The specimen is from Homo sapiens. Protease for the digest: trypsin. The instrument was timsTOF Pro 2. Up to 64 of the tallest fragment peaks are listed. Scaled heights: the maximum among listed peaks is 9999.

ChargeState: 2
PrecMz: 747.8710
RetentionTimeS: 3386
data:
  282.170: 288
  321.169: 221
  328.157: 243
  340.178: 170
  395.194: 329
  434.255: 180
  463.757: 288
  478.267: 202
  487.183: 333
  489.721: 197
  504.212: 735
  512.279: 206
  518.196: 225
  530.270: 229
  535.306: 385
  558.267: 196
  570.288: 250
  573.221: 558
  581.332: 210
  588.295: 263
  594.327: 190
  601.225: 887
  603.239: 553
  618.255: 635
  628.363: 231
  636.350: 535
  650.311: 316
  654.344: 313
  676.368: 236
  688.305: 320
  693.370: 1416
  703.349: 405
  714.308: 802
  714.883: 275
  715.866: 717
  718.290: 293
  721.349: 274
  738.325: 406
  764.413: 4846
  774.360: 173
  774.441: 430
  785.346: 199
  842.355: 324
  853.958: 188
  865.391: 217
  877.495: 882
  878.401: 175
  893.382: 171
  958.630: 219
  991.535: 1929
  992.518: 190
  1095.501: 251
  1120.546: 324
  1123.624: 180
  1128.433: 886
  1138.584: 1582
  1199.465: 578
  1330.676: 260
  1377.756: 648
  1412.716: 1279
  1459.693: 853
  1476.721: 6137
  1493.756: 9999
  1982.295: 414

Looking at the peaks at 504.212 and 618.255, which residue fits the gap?
The residue mass of asparagine (N) is 114.043, which matches the gap of 114.043.

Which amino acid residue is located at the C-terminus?
K = lysine.

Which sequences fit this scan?
QDLM[+15.9949]NIAGTTLSSK (very strong)

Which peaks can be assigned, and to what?
ion	m/z
y4	434.26
b4-NH3	487.18
b4	504.21
y5	535.31
b5-NH3	601.23
b5	618.26
y6	636.35
y7	693.37
b6-NH3	714.31
y8	764.41
b7-NH3	785.35
b8-NH3	842.36
y9	877.50
y10	991.54
y11-H2O	1120.55
y11	1138.58

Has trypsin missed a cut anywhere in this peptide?
It has none.

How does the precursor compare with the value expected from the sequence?
Calculated m/z 747.8771 implies an error of -8.1 ppm.

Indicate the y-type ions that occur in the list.
y4, y5, y6, y7, y8, y9, y10 and y11.

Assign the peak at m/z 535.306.
Identity of m/z 535.306: y5 - the last 5 residues (TLSSK), charge 1+.